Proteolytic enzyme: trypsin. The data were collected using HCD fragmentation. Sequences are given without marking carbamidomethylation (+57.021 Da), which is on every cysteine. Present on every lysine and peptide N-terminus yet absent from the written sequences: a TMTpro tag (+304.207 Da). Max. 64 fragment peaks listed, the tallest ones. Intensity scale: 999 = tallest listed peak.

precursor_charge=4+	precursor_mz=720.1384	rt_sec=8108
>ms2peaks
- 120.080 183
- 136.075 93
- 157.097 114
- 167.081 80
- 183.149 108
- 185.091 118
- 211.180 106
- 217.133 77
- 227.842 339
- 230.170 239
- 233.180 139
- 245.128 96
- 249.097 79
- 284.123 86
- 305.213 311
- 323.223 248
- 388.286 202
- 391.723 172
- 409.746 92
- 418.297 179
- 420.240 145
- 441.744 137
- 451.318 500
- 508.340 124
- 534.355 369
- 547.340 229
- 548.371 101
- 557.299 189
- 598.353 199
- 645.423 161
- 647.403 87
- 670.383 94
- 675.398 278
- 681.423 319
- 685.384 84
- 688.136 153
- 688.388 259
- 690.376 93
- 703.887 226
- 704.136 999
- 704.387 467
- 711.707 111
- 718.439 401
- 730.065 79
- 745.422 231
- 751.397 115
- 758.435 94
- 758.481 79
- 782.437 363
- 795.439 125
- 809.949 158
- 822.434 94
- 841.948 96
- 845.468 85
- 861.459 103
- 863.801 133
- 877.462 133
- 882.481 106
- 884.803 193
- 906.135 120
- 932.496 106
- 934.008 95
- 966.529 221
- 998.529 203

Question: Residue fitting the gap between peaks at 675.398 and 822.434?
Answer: The peaks are 147.036 apart, matching methionine (M) with oxidation with residue mass 147.035.

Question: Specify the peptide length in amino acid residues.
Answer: Peptide length = 16 residues.

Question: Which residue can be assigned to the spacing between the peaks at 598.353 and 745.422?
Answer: Gap: 147.069 | Match: phenylalanine (F) | Residue mass: 147.068

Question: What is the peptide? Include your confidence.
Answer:
1. LEQM(ox)PSKEDAIEHFM(ox)K - confident

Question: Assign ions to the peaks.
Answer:
- immonium F, 120.080
- whole tag, 305.213
- y4-CH4SO 2+, 409.746
- b1, 418.297
- y4 2+, 441.744
- y1, 451.318
- y2-CH4SO, 534.355
- b2, 547.340
- y2, 598.353
- a3, 647.403
- b3, 675.398
- y3-CH4SO, 681.423
- precursor-CH4SO 4+, 704.136
- precursor-CH4SO 4+ M+1, 704.387
- b13 3+, 711.707
- y3, 745.422
- b4-CH4SO, 758.435
- b4, 822.434
- b9 2+, 841.948
- internal-PSKED, 861.459
- b10 2+, 877.462
- y4, 882.481
- internal-PSKEDA, 932.496
- b11 2+, 934.008
- b12 2+, 998.529

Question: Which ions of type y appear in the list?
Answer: y1, y2, y3 and y4.

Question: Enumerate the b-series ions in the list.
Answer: b1, b2, b3, b4, b9, b10, b11, b12 and b13.